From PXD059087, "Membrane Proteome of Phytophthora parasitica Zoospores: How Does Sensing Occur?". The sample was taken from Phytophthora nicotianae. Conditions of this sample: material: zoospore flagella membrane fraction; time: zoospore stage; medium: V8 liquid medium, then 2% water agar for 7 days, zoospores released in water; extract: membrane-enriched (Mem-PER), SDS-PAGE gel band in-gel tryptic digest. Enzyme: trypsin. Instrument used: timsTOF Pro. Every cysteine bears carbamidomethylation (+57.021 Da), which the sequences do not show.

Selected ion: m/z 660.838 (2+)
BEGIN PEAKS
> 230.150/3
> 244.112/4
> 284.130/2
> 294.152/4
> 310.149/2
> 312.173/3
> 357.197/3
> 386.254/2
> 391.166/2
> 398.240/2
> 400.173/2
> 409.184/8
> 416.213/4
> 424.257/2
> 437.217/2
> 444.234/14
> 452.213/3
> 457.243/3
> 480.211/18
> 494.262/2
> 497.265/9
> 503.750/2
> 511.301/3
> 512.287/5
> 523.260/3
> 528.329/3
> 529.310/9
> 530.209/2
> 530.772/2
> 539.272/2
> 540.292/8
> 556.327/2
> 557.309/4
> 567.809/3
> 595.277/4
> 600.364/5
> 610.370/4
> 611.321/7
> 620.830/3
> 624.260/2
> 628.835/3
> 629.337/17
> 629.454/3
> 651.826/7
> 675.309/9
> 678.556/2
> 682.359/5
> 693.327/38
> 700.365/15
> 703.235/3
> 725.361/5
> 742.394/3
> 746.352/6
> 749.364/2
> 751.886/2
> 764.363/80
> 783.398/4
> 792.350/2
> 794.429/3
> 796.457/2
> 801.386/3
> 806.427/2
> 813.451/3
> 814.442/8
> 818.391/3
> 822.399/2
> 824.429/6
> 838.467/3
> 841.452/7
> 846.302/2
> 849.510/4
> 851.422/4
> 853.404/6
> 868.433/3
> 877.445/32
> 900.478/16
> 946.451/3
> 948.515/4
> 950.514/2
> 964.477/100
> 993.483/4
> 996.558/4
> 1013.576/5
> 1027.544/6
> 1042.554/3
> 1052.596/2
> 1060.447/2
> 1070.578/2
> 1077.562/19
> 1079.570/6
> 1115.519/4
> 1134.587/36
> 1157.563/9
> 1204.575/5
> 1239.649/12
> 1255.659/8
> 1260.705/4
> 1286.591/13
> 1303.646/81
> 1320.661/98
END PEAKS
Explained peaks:
230.150,y2-CH4SO
244.112,b2
294.152,y2
357.197,b3
391.166,y3-H2O
398.240,internal LANV
416.213,y4-CH4SO
480.211,y4
530.772,y10-NH3++
557.309,b5
628.835,parent-CH4SO++
651.826,parent-H2O++
675.309,y6-H2O
693.327,y6
700.365,y7-CH4SO
725.361,b7-NH3
742.394,b7
746.352,y7-H2O
764.363,y7
813.451,y8-CH4SO
824.429,b8-NH3
841.452,b8
877.445,y8
900.478,y9-CH4SO
964.477,y9
1077.562,y10
1134.587,y11
1320.661,parent
Assignment: WGISLANVADM[Oxidation]K - 99%
Modifications: oxidation on M11
Molecular formula: C58H93N15O18S
Calculated mass: 1319.6544 Da
Matched intensity: 58%
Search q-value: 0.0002
Protein's organism: Phytophthora nicotianae